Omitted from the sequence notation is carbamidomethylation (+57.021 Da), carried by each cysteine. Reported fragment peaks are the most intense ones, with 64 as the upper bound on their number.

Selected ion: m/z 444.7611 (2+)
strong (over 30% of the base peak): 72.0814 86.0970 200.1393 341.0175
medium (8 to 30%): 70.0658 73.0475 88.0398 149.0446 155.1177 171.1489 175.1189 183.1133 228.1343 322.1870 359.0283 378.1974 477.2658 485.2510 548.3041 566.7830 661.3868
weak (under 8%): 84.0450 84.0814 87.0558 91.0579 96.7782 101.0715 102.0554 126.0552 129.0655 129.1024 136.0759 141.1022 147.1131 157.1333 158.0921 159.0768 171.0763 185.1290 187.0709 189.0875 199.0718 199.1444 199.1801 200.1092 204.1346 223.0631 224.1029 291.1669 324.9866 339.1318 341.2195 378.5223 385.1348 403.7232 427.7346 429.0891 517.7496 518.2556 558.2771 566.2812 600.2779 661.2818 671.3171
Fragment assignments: [(72.0814, "immonium V"), (84.0814, "immonium K-NH3"), (86.0970, "immonium L/I"), (87.0558, "a1"), (129.1024, "y1-H2O"), (147.1131, "y1"), (157.1333, "IA-CO internal"), (185.1290, "IA internal"), (200.1393, "a2"), (204.1346, "y2"), (228.1343, "b2"), (291.1669, "y3"), (341.2195, "b3"), (378.1974, "y4"), (477.2658, "y5"), (548.3041, "y6"), (661.3868, "y7")]
Suggested sequence: NIIAVSSGK (99%)
Precursor mass error: +0.0 ppm; Intensity explained: 50%; Bond coverage: 7 of 8; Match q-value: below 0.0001; Source protein: Iron-sulfur cluster carrier protein (mrp, P0AF08); Precursor neutral mass: 887.508 Da

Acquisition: The study's record names Escherichia coli and Bacillus subtilis subsp. subtilis 6051-HGW. Sample conditions: strain: K12; material: cells; medium: M9 minimal medium with glucose; treatment: glucose-2-13C labeling; dose: 0% 13C2 glucose (natural abundance). The sample was digested using trypsin. Peptides were fragmented with HCD and the spectra were recorded on Q Exactive Plus.